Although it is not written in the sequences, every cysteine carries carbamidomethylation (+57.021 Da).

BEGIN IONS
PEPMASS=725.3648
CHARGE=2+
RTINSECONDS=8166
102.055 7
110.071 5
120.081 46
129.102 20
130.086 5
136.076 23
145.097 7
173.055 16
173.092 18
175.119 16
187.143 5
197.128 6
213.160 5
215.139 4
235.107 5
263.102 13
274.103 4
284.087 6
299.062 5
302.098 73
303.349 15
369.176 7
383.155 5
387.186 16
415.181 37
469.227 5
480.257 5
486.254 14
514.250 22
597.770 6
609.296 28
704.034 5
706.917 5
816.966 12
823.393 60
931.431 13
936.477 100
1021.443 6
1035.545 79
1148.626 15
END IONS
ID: N[Deamidated]GEIVIVDEFTGR, 0.98
Elemental formula: C63H100N16O23 | Calculated mass: 1448.7147 Da | Intensity explained: 74% | Bond coverage: 8 of 12 | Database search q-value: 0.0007 | Measured neutral mass: 1448.715 Da
Peak labels: 102.055 -> imm. E; 120.081 -> imm. F; 173.055 -> b2; 175.119 -> y1; 213.160 -> int(IV); 274.103 -> a3; 284.087 -> b3-H2O; 302.098 -> b3; 387.186 -> a4; 415.181 -> b4; 480.257 -> y4; 486.254 -> a5; 514.250 -> b5; 609.296 -> y5; 823.393 -> y7; 936.477 -> y8; 1035.545 -> y9; 1148.626 -> y10

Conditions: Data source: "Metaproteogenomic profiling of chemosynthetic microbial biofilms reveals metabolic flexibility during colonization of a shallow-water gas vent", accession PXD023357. The sample was digested using trypsin.